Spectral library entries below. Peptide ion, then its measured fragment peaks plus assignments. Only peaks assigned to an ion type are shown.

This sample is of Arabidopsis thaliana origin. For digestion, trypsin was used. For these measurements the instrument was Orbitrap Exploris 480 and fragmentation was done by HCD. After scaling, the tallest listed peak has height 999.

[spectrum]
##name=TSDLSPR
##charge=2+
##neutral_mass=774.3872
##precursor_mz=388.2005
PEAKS
129.114=79 imm R;158.093=156 y1-NH3;161.092=678 a2;
171.076=149 b2-H2O;173.128=98 int. LS-CO;175.119=655 y1;
189.087=346 b2;201.123=154 int. LS;203.066=96 int. SD;
255.145=248 y2-NH3;272.172=187 y2;286.104=132 b3-H2O;
304.115=96 b3;359.203=382 y3;472.289=689 y4;
570.290=58 y5-NH3;587.315=999 y5;656.341=89 y6-H2O;
674.344=568 y6
Probability correct: 0.99